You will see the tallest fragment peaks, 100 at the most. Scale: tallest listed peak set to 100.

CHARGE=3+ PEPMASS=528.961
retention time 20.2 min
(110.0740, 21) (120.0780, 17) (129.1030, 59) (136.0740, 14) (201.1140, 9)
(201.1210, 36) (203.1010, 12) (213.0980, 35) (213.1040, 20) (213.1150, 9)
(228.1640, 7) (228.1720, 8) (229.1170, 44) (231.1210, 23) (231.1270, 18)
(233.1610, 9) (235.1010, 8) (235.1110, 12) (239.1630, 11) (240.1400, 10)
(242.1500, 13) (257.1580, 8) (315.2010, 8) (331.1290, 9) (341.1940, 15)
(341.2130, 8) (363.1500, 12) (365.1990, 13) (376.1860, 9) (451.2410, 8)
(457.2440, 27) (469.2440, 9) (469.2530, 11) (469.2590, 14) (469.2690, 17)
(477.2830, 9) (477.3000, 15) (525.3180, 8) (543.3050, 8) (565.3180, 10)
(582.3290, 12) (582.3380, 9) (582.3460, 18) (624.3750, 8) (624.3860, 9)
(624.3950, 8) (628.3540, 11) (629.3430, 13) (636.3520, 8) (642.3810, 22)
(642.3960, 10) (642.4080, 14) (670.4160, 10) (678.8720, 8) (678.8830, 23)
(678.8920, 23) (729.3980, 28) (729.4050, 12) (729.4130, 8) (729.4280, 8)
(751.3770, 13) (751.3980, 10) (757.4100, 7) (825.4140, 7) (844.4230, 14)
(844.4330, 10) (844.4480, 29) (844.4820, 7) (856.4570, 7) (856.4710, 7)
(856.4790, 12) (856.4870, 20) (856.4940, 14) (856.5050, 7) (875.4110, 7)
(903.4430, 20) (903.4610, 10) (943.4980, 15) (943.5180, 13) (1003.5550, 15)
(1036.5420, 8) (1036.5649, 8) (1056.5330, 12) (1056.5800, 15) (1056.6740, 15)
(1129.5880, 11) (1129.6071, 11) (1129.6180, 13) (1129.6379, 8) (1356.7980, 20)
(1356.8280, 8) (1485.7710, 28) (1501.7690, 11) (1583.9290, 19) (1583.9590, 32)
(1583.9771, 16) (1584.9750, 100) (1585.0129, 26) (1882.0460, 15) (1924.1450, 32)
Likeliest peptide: VEVKSVVDFIQKHG, 99%
Mods: none; Formula: C72H117N19O21; Intensity explained: 29%; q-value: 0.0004; Precursor neutral mass: 1583.861 Da; Order taken from the database: H13-G14
Fragment matches:
mz,ion
213.0980,y2 +HG
341.1940,y3 +K
469.2530,y4 +Q
582.3380,y5 +I
729.4050,y6 +F
365.1990,y6 2+
844.4330,y7 +D
943.4980,y8 +V
1129.6071,y10 +SV
565.3180,y10 2+
629.3430,y11 2+ +K
1356.7980,y12 +V
678.8830,y12 2+
1485.7710,y13 +E
229.1170,b2 +VE
543.3050,b5 +VKS
642.3810,b6 +V
856.4790,b8 +VD
1003.5550,b9 +F
451.2410,y4-H2O
525.3180,b5-H2O
624.3750,b6-H2O
201.1210,a2
315.2010,internal VKS
376.1860,internal DFI
110.0740,Imm-H
120.0780,Imm-F

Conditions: The material is from Homo sapiens. The sample: run type: fraction series; strain: IHW09060; material: HLA-homozygous B lymphoblastoid cells; medium: RPMI with 15% fetal bovine serum and sodium pyruvate; extract: HLA-DQ-bound peptides (SPVL3 antibody affinity eluate); fraction: RP-HPLC fraction 23. Prep note: protease digestion skipped. Instrument for these spectra: TripleTOF 5600.